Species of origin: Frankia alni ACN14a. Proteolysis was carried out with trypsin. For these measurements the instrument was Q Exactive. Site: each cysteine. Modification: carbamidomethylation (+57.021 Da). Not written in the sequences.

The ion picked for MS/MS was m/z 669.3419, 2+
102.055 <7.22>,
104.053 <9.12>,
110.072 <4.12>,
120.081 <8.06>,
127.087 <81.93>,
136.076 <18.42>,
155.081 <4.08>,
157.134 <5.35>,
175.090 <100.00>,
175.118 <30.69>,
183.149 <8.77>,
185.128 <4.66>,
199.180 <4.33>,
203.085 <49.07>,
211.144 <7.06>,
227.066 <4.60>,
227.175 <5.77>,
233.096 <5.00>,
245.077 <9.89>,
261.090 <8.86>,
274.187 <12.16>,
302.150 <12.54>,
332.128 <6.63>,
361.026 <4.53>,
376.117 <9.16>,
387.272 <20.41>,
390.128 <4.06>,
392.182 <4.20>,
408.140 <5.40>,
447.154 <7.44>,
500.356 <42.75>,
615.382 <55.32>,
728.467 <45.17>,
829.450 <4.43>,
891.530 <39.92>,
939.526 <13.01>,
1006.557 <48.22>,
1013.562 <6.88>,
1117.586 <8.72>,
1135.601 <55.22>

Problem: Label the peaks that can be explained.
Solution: 102.055 -> E immonium | 104.053 -> M immonium | 136.076 -> Y immonium | 175.090 -> a2 | 175.118 -> y1 | 199.180 -> internal IL-CO | 203.085 -> b2 | 227.066 -> internal ED-H2O | 227.175 -> internal IL | 233.096 -> internal ME-CO | 245.077 -> internal ED | 261.090 -> internal ME | 274.187 -> y2 | 332.128 -> b3 | 376.117 -> internal MED | 387.272 -> y3 | 390.128 -> internal EDY-H2O | 392.182 -> internal DYI | 408.140 -> internal EDY | 447.154 -> b4 | 500.356 -> y4 | 615.382 -> y5 | 728.467 -> y6 | 891.530 -> y7 | 1006.557 -> y8 | 1117.586 -> y9-H2O | 1135.601 -> y9

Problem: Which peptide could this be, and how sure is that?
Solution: AMEDYIDILVR
Confidence in the match: 99%
Not ruled out: none found

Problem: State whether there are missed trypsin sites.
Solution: Missed cleavages: none.

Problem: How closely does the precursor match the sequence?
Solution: The computed m/z is 669.3421; the error is therefore -0.3 ppm.

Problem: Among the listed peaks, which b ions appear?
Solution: b2, b3 and b4.

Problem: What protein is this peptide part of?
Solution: Aminoglycoside phosphotransferase domain-containing protein (FRAAL4141, Q0RI88), residues 117 to 127.